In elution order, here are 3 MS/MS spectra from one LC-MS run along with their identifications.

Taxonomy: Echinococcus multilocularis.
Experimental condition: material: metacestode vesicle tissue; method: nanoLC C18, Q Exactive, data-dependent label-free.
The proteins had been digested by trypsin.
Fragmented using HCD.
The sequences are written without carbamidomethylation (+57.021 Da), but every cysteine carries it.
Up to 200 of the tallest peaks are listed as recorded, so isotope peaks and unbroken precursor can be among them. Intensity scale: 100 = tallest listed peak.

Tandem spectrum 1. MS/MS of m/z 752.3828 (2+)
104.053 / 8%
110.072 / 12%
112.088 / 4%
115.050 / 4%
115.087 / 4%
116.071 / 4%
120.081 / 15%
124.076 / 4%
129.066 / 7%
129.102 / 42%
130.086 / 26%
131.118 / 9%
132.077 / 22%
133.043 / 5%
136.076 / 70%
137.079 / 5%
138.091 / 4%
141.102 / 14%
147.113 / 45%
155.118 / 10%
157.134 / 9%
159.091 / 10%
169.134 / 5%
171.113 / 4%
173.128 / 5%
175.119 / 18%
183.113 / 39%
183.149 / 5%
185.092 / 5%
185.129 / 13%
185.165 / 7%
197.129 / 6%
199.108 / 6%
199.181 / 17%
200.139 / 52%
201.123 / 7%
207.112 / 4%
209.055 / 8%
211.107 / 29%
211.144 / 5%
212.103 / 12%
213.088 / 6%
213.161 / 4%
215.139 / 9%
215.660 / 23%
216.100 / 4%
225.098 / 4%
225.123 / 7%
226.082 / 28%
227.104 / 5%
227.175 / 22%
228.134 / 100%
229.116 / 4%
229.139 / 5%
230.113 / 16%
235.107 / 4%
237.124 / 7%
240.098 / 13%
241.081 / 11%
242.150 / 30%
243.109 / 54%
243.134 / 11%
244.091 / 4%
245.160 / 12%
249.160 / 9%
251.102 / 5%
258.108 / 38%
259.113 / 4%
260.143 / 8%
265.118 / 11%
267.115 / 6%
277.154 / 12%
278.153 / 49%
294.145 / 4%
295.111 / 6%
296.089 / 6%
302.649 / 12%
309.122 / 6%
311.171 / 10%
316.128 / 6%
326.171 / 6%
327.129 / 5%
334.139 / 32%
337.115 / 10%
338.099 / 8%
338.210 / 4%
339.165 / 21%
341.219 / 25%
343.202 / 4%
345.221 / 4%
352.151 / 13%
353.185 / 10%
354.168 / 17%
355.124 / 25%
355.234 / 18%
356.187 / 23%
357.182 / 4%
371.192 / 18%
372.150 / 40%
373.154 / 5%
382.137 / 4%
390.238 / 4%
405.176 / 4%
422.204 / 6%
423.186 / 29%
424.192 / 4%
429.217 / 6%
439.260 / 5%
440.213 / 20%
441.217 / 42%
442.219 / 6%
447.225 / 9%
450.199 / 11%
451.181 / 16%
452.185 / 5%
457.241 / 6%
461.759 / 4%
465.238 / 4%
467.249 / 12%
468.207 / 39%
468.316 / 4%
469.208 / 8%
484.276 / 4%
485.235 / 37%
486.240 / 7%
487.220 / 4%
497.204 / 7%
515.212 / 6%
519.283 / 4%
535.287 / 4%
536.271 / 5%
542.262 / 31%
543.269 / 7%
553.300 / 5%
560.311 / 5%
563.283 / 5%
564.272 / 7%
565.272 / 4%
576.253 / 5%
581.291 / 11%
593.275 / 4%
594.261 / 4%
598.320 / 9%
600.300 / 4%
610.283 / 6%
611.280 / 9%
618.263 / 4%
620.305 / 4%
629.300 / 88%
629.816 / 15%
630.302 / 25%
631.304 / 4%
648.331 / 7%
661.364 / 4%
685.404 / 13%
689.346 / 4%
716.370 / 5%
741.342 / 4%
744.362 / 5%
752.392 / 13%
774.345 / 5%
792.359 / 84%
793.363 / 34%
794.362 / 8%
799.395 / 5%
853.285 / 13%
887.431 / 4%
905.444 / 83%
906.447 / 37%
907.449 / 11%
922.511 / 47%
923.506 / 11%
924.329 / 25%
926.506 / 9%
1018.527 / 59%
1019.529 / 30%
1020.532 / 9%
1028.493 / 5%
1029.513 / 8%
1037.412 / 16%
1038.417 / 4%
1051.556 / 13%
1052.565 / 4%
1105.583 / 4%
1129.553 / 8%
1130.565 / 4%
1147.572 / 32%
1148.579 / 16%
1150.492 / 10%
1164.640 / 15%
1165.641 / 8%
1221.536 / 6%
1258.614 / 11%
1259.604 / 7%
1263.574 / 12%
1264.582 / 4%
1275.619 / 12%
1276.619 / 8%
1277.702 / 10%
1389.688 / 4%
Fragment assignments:
147.113	y1
278.153	y2
441.217	y3
542.262	y4
629.300	y5
792.359	y6
905.444	y7
1018.527	y8
1147.572	y9
1275.619	y10
228.134	b2
485.235	b4
598.320	b5
129.102	y1-H2O
130.086	y1-NH3
260.143	y2-H2O
611.280	y5-H2O
774.345	y6-H2O
887.431	y7-H2O
1129.553	y9-H2O
211.107	b2-NH3
339.165	b3-NH3
468.207	b4-NH3
581.291	b5-NH3
200.139	a2
457.241	a4
199.181	internal-IL-CO
215.139	internal-EI-CO
225.123	internal-EI-H2O
227.175	internal-IL
230.113	internal-QE-CO
237.124	internal-TY-CO
240.098	internal-QE-H2O
243.109	internal-NQ
243.134	internal-EI
249.160	internal-LY-CO
251.102	internal-YS
258.108	internal-QE
265.118	internal-TY
267.115	internal-YM-CO
277.154	internal-LY
295.111	internal-YM
334.139	internal-YST-H2O
352.151	internal-YST
353.185	internal-QEI-H2O
371.192	internal-QEI
372.150	internal-NQE
390.238	internal-ILY
465.238	internal-LYST
484.276	internal-QEIL
515.212	internal-YSTY
519.283	internal-EILY
104.053	imm M
136.076	imm Y
137.079	imm Y 13C
229.139	b2 13C
259.113	internal-QE 13C
373.154	internal-NQE 13C
442.219	y3 13C
469.208	b4-NH3 13C
486.240	b4 13C
543.269	y4 13C
630.302	y5 13C
631.304	y5 13C2
793.363	y6 13C
794.362	y6 13C2
906.447	y7 13C
907.449	y7 13C2
1019.529	y8 13C
1020.532	y8 13C2
1130.565	y9-H2O 13C
1148.579	y9 13C
1276.619	y10 13C
Proposed peptide: INQEILYSTYMK picked at isotope +1
Confidence: very high
Elemental formula: C68H107N15O21S
Explained intensity: 58%
Bond coverage: 10 of 11
Protein match: Pyruvate kinase (EmuJ_001035200, A0A068YH36)

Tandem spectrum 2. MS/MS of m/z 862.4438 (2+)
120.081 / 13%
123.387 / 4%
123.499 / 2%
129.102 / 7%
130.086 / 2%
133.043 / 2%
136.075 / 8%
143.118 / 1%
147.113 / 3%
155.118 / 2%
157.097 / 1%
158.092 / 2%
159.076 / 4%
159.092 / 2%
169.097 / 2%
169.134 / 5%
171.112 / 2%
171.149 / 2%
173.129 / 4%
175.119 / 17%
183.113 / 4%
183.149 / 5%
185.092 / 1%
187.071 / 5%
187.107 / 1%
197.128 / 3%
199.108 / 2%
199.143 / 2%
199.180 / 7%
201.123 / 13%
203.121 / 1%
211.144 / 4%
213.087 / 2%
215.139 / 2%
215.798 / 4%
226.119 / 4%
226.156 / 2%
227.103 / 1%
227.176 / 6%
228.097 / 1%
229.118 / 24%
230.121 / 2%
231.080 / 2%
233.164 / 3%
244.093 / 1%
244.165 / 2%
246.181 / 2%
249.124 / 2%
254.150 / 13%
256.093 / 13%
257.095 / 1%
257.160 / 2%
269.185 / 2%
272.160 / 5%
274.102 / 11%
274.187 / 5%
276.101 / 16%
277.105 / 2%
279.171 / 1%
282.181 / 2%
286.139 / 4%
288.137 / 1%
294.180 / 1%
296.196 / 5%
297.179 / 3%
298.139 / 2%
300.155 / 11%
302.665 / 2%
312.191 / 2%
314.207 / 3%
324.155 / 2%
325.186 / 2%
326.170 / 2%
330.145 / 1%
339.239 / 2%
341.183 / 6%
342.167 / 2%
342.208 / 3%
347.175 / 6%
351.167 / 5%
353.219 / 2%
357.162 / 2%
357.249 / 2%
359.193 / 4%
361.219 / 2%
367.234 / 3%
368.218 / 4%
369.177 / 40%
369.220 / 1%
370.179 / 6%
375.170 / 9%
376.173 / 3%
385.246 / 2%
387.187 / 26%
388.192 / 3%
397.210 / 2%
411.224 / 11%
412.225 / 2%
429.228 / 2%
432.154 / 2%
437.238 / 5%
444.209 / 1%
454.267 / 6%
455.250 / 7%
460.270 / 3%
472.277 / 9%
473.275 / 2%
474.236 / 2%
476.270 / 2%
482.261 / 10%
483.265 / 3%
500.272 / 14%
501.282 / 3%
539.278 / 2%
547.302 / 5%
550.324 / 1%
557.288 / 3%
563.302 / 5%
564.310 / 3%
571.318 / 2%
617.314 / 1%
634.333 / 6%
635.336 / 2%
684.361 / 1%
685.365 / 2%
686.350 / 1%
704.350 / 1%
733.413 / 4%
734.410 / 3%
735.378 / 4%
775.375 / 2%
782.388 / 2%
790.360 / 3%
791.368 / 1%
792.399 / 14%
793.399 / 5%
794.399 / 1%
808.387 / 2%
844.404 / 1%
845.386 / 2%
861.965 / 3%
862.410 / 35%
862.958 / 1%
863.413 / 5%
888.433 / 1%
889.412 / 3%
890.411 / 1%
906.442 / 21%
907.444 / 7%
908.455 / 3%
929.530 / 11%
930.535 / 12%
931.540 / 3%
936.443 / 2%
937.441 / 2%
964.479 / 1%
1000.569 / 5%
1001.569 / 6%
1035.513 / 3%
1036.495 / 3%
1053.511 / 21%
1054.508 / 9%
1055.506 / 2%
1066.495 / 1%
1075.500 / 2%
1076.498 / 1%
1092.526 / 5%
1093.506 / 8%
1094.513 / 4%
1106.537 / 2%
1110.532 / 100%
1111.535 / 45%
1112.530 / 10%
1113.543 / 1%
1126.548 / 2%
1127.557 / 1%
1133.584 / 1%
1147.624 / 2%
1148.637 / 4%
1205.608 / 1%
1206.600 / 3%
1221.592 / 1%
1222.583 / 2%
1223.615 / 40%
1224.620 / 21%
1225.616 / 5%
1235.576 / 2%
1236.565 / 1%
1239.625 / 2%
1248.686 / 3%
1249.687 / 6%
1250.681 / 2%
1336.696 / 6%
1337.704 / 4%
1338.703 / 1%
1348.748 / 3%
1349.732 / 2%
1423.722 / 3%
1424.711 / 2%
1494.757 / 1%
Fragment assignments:
175.119	y1
274.187	y2
460.270	y3
547.302	y4
634.333	y5
735.378	y6
792.399	y7
906.442	y8
1053.511	y9
1110.532	y10
1223.615	y11
1336.696	y12
1423.722	y13
1494.757	y14
229.118	b2
300.155	b3
387.187	b4
500.272	b5
158.092	y1-NH3
257.160	y2-NH3
775.375	y7-NH3
888.433	y8-H2O
889.412	y8-NH3
1092.526	y10-H2O
1093.506	y10-NH3
1205.608	y11-H2O
1206.600	y11-NH3
369.177	b4-H2O
482.261	b5-H2O
201.123	a2
272.160	a3
359.193	a4
472.277	a5
143.118	internal-IG-CO
159.076	internal-AS
171.112	internal-IG
187.071	internal-DA
199.180	internal-LI-CO
227.176	internal-LI
256.093	internal-DAS-H2O
274.102	internal-DAS
296.196	internal-SLI-H2O
314.207	internal-SLI
385.246	internal-ASLI
120.081	imm F
159.092	imm W
230.121	b2 13C
257.095	internal-DAS-H2O 13C
370.179	b4-H2O 13C
388.192	b4 13C
483.265	b5-H2O 13C
635.336	y5 13C
793.399	y7 13C
794.399	y7 13C2
890.411	y8-NH3 13C
907.444	y8 13C
908.455	y8 13C2
1054.508	y9 13C
1055.506	y9 13C2
1094.513	y10-NH3 13C
1111.535	y10 13C
1112.530	y10 13C2
1113.543	y10 13C3
1224.620	y11 13C
1225.616	y11 13C2
1337.704	y12 13C
1338.703	y12 13C2
Proposed peptide: IDASLIGFNGTSSWVR picked at isotope +1
Confidence: very high
Elemental formula: C77H119N21O24
Explained intensity: 60%
Bond coverage: 14 of 15
Protein match: Ankyrin repeat domain containing protein (EmuJ_000151300, A0A087VZT6)

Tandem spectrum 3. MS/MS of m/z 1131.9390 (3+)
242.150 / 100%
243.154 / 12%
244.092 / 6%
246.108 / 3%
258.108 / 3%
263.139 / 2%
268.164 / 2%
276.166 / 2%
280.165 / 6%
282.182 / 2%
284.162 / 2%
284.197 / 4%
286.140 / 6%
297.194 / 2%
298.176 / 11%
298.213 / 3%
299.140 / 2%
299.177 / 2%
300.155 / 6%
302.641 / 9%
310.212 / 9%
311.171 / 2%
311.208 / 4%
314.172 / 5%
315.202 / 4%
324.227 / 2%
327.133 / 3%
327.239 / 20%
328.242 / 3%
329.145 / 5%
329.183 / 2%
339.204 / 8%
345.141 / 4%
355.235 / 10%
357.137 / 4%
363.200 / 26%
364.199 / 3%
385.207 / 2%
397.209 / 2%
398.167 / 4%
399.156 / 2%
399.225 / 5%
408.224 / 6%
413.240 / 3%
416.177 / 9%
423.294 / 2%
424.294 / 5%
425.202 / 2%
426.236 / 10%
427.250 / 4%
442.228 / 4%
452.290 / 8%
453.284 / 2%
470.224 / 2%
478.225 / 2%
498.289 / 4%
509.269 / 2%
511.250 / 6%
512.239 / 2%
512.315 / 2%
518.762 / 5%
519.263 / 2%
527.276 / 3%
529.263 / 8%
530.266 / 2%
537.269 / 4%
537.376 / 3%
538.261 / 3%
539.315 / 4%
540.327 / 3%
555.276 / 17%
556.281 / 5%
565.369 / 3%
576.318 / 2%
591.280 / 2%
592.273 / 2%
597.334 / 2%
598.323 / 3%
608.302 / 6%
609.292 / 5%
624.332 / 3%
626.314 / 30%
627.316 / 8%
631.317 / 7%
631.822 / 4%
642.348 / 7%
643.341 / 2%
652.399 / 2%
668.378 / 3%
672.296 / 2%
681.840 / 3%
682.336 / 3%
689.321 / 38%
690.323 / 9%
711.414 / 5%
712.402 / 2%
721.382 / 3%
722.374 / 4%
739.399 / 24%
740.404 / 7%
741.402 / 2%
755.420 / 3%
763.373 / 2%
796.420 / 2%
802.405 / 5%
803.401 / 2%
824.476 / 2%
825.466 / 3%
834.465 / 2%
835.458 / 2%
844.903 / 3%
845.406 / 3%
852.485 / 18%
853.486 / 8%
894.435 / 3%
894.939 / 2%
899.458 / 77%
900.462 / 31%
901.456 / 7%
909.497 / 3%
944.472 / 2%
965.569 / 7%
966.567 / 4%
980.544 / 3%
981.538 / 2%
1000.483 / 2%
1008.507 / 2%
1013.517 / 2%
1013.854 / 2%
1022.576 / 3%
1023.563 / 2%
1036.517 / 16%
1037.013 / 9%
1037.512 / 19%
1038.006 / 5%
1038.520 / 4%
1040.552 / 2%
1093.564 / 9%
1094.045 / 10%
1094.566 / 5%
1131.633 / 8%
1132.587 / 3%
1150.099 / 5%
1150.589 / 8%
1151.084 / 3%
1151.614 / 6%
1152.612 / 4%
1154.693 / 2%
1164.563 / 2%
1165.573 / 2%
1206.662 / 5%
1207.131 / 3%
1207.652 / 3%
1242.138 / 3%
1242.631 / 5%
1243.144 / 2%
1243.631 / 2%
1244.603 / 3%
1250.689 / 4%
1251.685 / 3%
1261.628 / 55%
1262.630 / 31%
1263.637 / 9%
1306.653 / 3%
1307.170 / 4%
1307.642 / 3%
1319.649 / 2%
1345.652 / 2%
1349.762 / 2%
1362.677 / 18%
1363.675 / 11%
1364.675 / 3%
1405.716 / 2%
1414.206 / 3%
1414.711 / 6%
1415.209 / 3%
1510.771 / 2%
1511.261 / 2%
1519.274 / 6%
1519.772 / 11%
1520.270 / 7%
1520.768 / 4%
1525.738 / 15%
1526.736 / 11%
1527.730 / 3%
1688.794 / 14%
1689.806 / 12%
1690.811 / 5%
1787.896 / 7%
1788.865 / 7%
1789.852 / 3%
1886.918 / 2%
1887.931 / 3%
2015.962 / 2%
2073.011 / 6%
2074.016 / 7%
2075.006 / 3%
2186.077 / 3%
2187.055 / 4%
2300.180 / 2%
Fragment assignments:
276.166	y2
363.200	y3
478.225	y4
592.273	y5
689.321	y6
802.405	y7
899.458	y8
1036.517	y9
518.762	y9++
1164.563	y10
1261.628	y11
631.317	y11++
1362.677	y12
681.840	y12++
1525.738	y13
763.373	y13++
1688.794	y14
844.903	y14++
1787.896	y15
894.435	y15++
1886.918	y16
2015.962	y17
1008.507	y17++
2073.011	y18
2186.077	y19
1093.564	y19++
1150.099	y20++
1242.138	y22++
1306.653	y23++
1414.206	y25++
1519.274	y27++
242.150	b3
355.235	b4
452.290	b5
565.369	b6
652.399	b7
909.497	b9
980.544	b10
672.296	y6-NH3
1244.603	y11-NH3
1345.652	y12-NH3
1405.716	y25-NH3++
1510.771	y27-NH3++
327.239	a4
424.294	a5
537.376	a6
258.108	internal-QE
263.139	internal-VY
280.165	internal-PLS-H2O
284.197	internal-GLL
286.140	internal-GEV
298.176	internal-PLS
298.213	internal-AII
299.140	internal-YY-CO
300.155	internal-LGE
311.171	internal-LSQ-H2O
314.172	internal-EAI
324.227	internal-LLP
327.133	internal-YY
329.145	internal-QEA
329.183	internal-LSQ
345.141	internal-SQE
385.207	internal-GEVV
399.225	internal-LGEV
413.240	internal-ILGE
416.177	internal-SQEA
426.236	internal-PLSQ
442.228	internal-QEAI
537.269	internal-PLPND
555.276	internal-PLSQE
626.314	internal-PLSQEA
243.154	b3 13C
299.177	internal-PLS 13C
328.242	a4 13C
519.263	y9++ 13C
556.281	internal-PLSQE 13C
627.316	internal-PLSQEA 13C
631.822	y11++ 13C
682.336	y12++ 13C
690.323	y6 13C
845.406	y14++ 13C
894.939	y15++ 13C
900.462	y8 13C
1037.512	y9 13C
1038.520	y9 13C2
1165.573	y10 13C
1242.631	y22++ 13C
1262.630	y11 13C
1263.637	y11 13C2
1363.675	y12 13C
1364.675	y12 13C2
1414.711	y25++ 13C
1415.209	y25++ 13C2
1511.261	y27-NH3++ 13C
1519.772	y27++ 13C
1520.270	y27++ 13C2
1520.768	y27++ 13C3
1526.736	y13 13C
1527.730	y13 13C2
1689.806	y14 13C
1690.811	y14 13C2
1887.931	y16 13C
2074.016	y18 13C
2075.006	y18 13C2
Proposed peptide: AGLLPLSQEAIILGEVVYYTPQHPLPNDSTR picked at isotope +2
Confidence: very high
Elemental formula: C154H243N39O47
Explained intensity: 70%
Bond coverage: 27 of 30
Protein match: Adducin related protein (EmuJ_000830600, A0A068YEQ8)